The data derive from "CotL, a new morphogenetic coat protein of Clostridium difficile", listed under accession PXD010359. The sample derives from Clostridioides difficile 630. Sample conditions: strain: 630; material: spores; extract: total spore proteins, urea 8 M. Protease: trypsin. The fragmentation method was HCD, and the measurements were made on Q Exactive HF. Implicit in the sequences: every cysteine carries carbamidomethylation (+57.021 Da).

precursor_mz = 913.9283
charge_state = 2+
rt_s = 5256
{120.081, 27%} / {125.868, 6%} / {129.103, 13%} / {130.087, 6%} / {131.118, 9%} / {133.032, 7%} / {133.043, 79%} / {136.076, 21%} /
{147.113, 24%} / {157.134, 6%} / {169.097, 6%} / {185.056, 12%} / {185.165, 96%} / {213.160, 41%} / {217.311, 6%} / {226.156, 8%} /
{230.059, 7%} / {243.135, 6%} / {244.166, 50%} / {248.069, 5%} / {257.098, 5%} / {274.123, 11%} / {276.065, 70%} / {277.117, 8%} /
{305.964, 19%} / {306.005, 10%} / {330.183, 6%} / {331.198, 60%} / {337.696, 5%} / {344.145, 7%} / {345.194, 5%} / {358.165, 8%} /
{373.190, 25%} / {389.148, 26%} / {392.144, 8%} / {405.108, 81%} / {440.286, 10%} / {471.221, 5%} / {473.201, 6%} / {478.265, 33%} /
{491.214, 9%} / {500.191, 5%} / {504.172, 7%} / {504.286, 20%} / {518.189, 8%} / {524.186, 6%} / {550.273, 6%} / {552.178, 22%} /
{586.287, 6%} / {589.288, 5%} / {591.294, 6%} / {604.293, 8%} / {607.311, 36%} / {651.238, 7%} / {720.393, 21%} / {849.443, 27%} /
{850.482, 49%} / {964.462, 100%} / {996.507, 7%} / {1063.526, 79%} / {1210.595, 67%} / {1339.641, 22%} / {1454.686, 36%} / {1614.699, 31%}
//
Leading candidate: VLCDEFVDELEFSPK (99%)
Intensity explained: 80%
Bonds covered: 13 of 14
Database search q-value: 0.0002
Protein match: TIGR00299 family protein (BN1095_210097, A0A069APS5)
Location: 202-216
Measured neutral mass: 1825.842 Da
Residues the ladder does not order: V1-L2
Ions assigned: 120.08 (Imm-F) | 129.10 (y1-H2O) | 130.09 (y1-NH3) | 133.04 (Imm-C(cam)) | 147.11 (y1) | 185.17 (a2) | 213.16 (b2) | 226.16 (y2-H2O) | 243.14 (internal EL) | 244.17 (y2) | 248.07 (internal CD-CO) | 274.12 (internal LC) | 276.07 (internal CD) | 277.12 (internal EF) | 331.20 (y3) | 344.15 (internal VDE) | 345.19 (a3) | 373.19 (b3) | 389.15 (internal LCD) | 392.14 (internal DEF) | 405.11 (internal CDE) | 478.27 (y4) | 491.21 (internal DEFV) | 518.19 (internal LCDE) | 552.18 (internal CDEF) | 607.31 (y5) | 720.39 (y6) | 849.44 (y7) | 964.46 (y8) | 1063.53 (y9) | 1210.60 (y10) | 1339.64 (y11) | 1454.69 (y12) | 1614.70 (y13)